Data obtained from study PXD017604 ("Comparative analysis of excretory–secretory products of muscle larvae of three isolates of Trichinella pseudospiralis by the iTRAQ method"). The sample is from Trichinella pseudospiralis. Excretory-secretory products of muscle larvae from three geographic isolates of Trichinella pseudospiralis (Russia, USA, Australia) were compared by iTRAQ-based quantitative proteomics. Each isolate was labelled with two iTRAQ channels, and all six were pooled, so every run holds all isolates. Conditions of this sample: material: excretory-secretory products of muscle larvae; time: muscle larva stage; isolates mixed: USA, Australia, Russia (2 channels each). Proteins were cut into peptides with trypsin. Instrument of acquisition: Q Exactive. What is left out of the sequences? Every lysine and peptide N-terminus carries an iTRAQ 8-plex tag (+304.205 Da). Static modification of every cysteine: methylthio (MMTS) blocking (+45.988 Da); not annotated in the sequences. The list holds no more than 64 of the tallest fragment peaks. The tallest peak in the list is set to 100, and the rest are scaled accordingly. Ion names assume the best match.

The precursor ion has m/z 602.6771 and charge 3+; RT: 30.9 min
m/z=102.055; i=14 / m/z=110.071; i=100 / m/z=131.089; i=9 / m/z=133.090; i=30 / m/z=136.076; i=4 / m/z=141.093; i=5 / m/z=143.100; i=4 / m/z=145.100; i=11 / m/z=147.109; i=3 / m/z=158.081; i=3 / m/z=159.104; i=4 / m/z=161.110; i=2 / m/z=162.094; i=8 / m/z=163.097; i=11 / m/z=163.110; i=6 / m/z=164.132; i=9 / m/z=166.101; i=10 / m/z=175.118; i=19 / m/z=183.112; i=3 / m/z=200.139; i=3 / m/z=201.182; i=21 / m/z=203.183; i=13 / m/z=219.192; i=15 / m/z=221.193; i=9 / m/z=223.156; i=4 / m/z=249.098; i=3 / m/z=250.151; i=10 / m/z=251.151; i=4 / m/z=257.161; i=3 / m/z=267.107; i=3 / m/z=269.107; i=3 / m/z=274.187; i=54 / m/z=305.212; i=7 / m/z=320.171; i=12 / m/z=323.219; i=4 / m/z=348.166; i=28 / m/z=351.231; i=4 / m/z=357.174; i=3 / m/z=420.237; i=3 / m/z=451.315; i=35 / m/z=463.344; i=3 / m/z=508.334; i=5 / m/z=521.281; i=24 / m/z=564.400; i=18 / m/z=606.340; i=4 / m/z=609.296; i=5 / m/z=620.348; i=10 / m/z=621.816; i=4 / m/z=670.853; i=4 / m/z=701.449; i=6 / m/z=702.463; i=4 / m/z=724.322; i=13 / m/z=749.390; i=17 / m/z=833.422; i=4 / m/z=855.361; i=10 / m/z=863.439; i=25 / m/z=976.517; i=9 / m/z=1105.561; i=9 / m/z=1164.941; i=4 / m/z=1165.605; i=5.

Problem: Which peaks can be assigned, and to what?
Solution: 451.315 is y1 | 564.400 is y2 | 701.449 is y3 | 351.231 is y3++ | 521.281 is b2 | 620.348 is b3 | 749.390 is b4 | 863.439 is b5 | 976.517 is b6 | 1105.561 is b7 | 621.816 is b8++ | 274.187 is y2-NH3++ | 249.098 is internal EH-H2O | 267.107 is internal EH | 357.174 is internal ENI | 102.055 is immonium E | 110.071 is immonium H | 305.212 is cleaved tag

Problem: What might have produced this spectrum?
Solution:
- TDVENIEHIK, 99%

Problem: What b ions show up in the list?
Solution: b2, b3, b4, b5, b6, b7 and b8.

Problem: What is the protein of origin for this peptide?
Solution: Multiple coagulation factor deficiency protein 2-like protein (Mcfd2, A0A0V1FGW9), residues 35 to 44.